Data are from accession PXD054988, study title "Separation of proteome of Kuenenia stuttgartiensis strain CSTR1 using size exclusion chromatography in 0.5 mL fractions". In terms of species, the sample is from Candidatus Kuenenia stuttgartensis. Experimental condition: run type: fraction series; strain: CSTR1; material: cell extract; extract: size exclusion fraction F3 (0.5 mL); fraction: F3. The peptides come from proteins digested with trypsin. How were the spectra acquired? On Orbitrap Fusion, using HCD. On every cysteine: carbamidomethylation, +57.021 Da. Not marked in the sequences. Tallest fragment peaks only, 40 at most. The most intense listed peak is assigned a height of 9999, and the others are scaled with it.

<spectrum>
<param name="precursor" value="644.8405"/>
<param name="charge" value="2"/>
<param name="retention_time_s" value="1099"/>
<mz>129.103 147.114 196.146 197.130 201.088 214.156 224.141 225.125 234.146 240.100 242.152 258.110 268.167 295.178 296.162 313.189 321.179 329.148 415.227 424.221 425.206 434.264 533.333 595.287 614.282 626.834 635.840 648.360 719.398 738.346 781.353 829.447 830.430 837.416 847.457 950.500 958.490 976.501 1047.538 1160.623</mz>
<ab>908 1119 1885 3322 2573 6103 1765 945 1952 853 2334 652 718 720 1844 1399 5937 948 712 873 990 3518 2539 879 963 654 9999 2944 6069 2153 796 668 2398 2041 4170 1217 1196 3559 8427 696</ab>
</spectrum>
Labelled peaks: y1-H2O 129.103, y1 147.114, internal-AE 201.088, a2 214.156, b2-H2O 224.141, b2-NH3 225.125, y2 234.146, internal-EQ-H2O 240.100, b2 242.152, internal-EQ 258.110, b3-H2O 295.178, b3-NH3 296.162, b3 313.189, y3 321.179, internal-AEQ 329.148, y8-H2O^2 415.227, b4-H2O 424.221, b4-NH3 425.206, y4 434.264, y5 533.333, precursor-H2O^2 635.840, y6 648.360, y7 719.398, b7-H2O 738.346, y8-H2O 829.447, y8-NH3 830.430, b8-H2O 837.416, y8 847.457, b9-H2O 950.500, y9-H2O 958.490, y9 976.501, y10 1047.538, y11 1160.623
Candidate: QLAEQADVISSK 99%
Elemental formula: C54H93N15O21
Calculated mass: 1287.6670 Da
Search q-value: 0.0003
Protein: Exported protein (KsCSTR_36010, A0A6G7GTP1)
Species: Kuenenia stuttgartiensis
Neutral mass: 1287.666 Da
Residues whose order the peaks leave open: none